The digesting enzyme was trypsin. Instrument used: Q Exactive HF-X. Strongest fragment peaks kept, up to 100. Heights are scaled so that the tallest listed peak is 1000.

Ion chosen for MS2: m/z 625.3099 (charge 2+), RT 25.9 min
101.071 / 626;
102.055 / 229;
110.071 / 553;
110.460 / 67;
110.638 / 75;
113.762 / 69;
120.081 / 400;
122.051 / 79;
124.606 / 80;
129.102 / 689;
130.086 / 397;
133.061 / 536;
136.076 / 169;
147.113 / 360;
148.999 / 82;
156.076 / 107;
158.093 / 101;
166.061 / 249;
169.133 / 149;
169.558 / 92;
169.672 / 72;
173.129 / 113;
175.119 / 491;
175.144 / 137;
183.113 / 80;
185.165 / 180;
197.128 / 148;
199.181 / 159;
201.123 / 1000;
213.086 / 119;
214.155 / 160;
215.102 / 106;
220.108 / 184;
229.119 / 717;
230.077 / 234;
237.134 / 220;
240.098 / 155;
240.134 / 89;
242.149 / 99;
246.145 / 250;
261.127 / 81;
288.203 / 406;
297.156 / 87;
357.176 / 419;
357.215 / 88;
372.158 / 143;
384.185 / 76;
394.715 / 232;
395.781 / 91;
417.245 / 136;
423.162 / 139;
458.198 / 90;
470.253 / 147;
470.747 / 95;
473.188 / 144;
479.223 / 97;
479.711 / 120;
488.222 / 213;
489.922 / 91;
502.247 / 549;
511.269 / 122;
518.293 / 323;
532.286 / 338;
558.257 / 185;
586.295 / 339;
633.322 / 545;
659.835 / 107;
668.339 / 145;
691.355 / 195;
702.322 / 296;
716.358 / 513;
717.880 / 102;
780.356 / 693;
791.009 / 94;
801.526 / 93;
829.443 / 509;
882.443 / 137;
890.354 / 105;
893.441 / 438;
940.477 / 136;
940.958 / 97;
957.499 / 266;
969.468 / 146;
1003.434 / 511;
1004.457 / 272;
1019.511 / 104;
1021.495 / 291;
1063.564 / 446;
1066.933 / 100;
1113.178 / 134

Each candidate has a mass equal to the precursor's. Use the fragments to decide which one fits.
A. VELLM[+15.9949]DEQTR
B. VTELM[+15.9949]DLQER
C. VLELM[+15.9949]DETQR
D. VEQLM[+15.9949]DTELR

D, that is, VEQLM[+15.9949]DTELR.

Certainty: very high, 99%
What each peak is: a(2) 201.123; b(2) 229.119; y(6) 780.356; imm(Q) 101.071; y(8)-H2O^2 502.247; y(5) 633.322; y(6)-CH4SO 716.358; y(7)-CH4SO 829.443; y(1) 175.119; y(7) 893.441; b(3) 357.176; y(2) 288.203; y(4) 518.293; y(8) 1021.495; y(8)-CH4SO 957.499; imm(E) 102.055; y(3) 417.245; y(1)-NH3 158.093